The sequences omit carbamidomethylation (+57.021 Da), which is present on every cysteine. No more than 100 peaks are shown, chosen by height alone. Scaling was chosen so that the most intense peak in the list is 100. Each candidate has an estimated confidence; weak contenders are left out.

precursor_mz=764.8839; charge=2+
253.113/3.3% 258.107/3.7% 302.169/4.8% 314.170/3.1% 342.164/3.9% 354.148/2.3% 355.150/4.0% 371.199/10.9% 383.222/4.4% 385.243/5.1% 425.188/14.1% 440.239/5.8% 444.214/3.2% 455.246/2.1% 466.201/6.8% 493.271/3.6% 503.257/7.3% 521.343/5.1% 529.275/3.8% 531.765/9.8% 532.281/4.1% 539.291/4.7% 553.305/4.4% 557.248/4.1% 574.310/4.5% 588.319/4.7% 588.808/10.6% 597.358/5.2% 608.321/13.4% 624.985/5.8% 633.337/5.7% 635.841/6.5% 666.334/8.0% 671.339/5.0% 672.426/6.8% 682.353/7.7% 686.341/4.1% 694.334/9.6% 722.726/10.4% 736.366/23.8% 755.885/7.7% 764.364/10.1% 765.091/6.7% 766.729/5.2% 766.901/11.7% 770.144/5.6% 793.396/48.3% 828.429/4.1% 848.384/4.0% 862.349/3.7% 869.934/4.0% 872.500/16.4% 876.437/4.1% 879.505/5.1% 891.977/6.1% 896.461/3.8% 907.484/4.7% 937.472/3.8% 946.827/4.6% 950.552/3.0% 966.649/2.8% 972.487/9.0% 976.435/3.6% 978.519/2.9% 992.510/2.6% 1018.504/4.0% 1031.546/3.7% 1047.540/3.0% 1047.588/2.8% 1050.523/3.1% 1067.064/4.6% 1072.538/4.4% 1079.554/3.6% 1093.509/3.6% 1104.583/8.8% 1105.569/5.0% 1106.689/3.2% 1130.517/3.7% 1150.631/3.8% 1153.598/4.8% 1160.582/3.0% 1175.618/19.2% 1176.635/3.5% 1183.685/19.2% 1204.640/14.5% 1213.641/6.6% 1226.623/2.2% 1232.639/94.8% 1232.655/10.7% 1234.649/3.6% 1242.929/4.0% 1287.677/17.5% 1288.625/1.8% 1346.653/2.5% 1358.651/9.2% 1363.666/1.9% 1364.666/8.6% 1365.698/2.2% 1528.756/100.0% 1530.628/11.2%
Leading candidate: GLAEWHVPK[+86.0368]AGMF (90%)
Formula: C72H105N17O18S; Monoisotopic mass: 1527.7544 Da; Error: -0.8 ppm; Share of listed intensity explained: 49%; Cleavages seen: 9 of 12; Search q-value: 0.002; Observed mass: 1527.753 Da; Termini: one end was not made by the enzyme; Residues the ladder does not order: G1-L2, A3-E4, P8-K9
Identified fragments: 354.15 y3+, 425.19 y4+, 736.37 y6+, 972.49 y8+, 1358.65 y11+, 371.20 b4+, 694.33 b6+, 793.40 b7+, 1104.58 b9+, 1175.62 b10+, 588.32 b10++, 1232.64 b11+, 1363.67 b12+, 682.35 b12++, 608.32 b11-NH3++, 1346.65 b12-NH3+, 666.33 a6+, 1204.64 a11+, 755.89 precursor-H2O++, 1528.76 precursor+, 314.17 internal LAE

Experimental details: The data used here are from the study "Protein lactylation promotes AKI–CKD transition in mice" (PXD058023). Sample origin: Mus musculus. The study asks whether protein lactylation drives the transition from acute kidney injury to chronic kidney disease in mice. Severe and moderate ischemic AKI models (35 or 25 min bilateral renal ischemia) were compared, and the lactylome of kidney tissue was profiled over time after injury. The sample: material: kidney. The proteins underwent trypsin digestion. Source instrument: timsTOF Pro. Processing: isotope clusters collapsed and converted to charge 1; other peaks left as measured.